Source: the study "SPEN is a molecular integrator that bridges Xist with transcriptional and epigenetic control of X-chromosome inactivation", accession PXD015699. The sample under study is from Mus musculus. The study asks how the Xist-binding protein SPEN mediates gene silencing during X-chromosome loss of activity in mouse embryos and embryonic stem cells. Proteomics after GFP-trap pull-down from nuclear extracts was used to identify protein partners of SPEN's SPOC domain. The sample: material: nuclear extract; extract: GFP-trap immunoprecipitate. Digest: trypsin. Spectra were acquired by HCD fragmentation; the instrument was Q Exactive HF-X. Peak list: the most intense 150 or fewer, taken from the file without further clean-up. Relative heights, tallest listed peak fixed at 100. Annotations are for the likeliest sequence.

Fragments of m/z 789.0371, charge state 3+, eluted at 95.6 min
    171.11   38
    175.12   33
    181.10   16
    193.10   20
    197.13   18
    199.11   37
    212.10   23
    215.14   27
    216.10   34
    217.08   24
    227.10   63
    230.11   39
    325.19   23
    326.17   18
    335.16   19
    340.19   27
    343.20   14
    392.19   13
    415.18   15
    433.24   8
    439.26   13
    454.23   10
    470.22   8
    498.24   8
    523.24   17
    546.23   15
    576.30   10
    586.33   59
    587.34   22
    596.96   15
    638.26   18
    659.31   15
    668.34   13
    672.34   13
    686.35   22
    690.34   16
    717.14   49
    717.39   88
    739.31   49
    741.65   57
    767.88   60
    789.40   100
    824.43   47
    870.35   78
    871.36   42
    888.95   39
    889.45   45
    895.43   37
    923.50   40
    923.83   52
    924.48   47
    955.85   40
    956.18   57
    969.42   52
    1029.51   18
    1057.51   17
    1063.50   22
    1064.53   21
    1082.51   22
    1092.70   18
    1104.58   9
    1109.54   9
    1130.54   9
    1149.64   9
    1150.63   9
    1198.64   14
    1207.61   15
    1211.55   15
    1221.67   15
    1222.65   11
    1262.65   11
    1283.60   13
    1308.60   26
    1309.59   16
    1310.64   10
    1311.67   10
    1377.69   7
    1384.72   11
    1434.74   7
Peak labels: 392.19 [y3], 523.24 [y4], 638.26 [y5], 739.31 [y6], 870.35 [y7], 969.42 [y8], 1082.51 [y9], 1211.55 [y10], 1308.60 [y11], 690.34 [b7], 1057.51 [b10], 1283.60 [b12], 672.34 [b7-H2O], 193.10 [a2], 1029.51 [a10], 216.10 [internal-TGG], 340.19 [internal-PEI], 439.26 [internal-PEIV], 871.36 [y7+i]
Top hit: GYPTITGGYFPEIVMTDMNMK (99%)
Chemical formula: C106H161N23O32S3 | Calculated mass: 2364.0840 Da | Error: +2.3 ppm | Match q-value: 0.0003 | Source protein: UDP-N-acetylglucosamine transferase subunit ALG13 (Alg13, Q9D8C3) | Location: 558-578 | Protein's organism: Mus musculus | Precursor neutral mass: 2364.089 Da